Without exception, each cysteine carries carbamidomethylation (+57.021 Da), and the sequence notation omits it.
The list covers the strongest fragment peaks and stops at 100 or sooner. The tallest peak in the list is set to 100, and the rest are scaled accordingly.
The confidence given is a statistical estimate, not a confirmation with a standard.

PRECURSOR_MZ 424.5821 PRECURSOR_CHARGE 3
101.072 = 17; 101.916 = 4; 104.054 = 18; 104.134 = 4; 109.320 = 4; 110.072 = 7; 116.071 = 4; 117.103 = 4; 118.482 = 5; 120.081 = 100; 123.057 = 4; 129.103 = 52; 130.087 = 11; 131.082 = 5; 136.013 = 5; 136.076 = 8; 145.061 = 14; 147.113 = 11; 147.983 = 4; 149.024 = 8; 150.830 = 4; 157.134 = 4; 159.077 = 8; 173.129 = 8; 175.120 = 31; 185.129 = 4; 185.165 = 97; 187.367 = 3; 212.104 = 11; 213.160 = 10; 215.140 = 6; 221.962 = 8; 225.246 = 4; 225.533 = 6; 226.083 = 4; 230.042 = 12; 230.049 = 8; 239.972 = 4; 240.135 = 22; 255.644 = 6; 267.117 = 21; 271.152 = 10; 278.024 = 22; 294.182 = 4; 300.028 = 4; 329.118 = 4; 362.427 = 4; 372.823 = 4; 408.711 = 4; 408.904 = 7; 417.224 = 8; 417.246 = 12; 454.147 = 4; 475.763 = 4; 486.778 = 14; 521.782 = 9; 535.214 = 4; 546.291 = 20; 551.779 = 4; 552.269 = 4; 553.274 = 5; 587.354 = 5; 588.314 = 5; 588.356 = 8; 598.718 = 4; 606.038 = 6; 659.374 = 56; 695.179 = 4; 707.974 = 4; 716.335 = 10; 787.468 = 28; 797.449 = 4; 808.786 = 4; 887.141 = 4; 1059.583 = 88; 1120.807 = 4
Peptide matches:
1) VISGQKLEIER	firm
Molecular formula: C55H98N16O18
Error: -0.0 ppm
Intensity explained: 40%
Backbone bonds with an ion: 7 of 10
Protein: Kinesin-like protein KIF23 (Kif23, E9Q5G3)
Organism: Mus musculus
Precursor neutral mass: 1270.724 Da
Residues the ladder does not order: V1-I2, G4-Q5, I9-E10
Ions assigned: {"175.120": "y1 +R", "417.246": "y3 +IE", "546.291": "y4 +E", "659.374": "y5 +L", "787.468": "y6 +K", "486.778": "y8²⁺ +GQ", "1059.583": "y9 +S", "213.160": "b2 +VI", "521.782": "y9-NH3²⁺", "185.165": "a2", "101.072": "immonium Q"}

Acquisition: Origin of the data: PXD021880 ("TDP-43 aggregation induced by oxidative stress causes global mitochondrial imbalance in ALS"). Source species: Mus musculus. Proteins were subjected to digestion with trypsin. Note that the instrument was Q Exactive HF. Fragments with a clear isotope pattern were recalculated as singly charged ions.